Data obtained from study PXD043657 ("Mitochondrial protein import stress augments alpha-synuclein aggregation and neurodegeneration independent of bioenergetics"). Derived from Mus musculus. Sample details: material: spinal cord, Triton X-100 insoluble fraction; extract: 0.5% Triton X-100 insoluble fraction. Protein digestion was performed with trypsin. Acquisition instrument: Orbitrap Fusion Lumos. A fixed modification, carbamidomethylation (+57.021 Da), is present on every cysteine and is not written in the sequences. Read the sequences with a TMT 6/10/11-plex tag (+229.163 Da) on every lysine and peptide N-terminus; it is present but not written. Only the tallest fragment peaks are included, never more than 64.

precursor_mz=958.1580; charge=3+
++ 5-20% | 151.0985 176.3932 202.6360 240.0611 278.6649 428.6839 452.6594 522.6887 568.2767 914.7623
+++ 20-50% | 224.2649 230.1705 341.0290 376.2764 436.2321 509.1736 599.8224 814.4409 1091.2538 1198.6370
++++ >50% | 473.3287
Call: RAQGGDGVLDATGEEANTNAENPK (prob. 0.60) or something else (prob. 0.40)
Observed mass: 2871.452 Da
Marked peaks: {"cleaved tag": 230.1705, "y1": 376.2764, "b7^2": 436.2321, "y2": 473.3287, "b10^2": 599.8224, "b6": 814.4409, "b10": 1198.6370}